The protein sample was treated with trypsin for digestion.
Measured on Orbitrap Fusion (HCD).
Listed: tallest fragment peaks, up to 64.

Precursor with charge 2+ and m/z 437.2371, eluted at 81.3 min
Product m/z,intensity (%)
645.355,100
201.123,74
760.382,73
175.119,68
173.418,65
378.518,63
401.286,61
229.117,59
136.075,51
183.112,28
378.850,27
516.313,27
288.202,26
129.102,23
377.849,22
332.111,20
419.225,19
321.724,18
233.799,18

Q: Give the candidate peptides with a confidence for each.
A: {"LDEDLIR": "99%"}

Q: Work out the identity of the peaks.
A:
y1	175.119
a2	201.123
b2	229.117
y2	288.202
y3	401.286
y4	516.313
y5	645.355
y6	760.382

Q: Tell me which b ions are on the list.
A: b2.

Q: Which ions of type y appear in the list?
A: y1, y2, y3, y4, y5 and y6.